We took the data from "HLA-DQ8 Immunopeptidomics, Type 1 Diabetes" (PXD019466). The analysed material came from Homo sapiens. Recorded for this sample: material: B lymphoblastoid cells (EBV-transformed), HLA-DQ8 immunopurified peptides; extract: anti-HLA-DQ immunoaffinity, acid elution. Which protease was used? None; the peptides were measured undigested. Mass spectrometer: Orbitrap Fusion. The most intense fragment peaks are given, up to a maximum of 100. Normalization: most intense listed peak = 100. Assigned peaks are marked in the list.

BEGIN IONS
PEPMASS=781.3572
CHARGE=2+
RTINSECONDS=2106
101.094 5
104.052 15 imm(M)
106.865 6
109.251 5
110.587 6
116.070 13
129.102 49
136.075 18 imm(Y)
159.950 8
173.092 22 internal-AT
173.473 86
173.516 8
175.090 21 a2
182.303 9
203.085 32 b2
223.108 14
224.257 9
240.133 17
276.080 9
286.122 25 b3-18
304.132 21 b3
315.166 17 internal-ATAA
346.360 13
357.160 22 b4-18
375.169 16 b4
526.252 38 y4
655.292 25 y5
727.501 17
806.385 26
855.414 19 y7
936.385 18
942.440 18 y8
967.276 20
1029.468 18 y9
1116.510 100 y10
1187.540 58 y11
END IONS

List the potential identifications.
1. MATAASSSSLEKSYE (0.99)

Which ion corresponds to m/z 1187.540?
The peak at m/z 1187.540 is assigned to y11, which represents the last 11 residues (ASSSSLEKSYE), charge 1+.

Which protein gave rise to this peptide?
Actin, cytoplasmic 2 (ACTG1, P63261), residues 227 to 241; the same sequence is also encoded elsewhere (other genes: 6).